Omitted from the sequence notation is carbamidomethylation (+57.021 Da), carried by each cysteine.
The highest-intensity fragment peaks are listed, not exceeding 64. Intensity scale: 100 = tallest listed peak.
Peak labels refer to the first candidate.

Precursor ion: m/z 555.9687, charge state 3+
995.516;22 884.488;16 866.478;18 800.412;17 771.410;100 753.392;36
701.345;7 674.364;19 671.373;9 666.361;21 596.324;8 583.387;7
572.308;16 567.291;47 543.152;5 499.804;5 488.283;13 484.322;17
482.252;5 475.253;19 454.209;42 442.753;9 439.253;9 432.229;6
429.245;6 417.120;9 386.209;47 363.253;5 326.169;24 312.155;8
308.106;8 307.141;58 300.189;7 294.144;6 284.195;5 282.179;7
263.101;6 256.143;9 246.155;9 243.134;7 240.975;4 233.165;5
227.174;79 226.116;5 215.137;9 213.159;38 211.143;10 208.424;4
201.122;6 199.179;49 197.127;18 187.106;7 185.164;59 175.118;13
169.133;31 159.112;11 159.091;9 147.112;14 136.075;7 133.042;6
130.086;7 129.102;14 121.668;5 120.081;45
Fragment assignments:
ion	m/z
y1	147.11
y2	307.14
y3	454.21
y4	567.29
y5	666.36
y6	753.39
y7	866.48
y8	995.52
y10²⁺	596.32
b2	213.16
b4	475.25
b5	572.31
b6	671.37
b7	800.41
y1-H2O	129.10
y1-NH3	130.09
a2	185.16
int. SV-CO	159.11
int. PV-CO	169.13
int. SV	187.11
int. PV	197.13
int. LS	201.12
int. EL-CO	215.14
int. EL	243.13
int. FD	263.10
int. LSV-H2O	282.18
int. LSV	300.19
int. FC	308.11
int. DPV	312.16
int. PVE	326.17
int. PVEL	439.25
F immonium	120.08
C(cam) immonium	133.04
Peptide call: LVFDPVELSVLFCK (0.99)
Modified residues: only the fixed ones | Formula: C79H124N16O21S | Mass error: -0.3 ppm | Backbone bonds with an ion: 11 of 13 | Protein match: Dedicator of cytokinesis protein 5 (DOCK5, Q9H7D0) | Residues: 829-842 | Organism: Homo sapiens | Order not fixed by the main ion series: L1-V2, F3-D4

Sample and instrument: The material is from Homo sapiens. Recorded for this sample: strain: MCF7; material: exosomes. MS used: Q Exactive.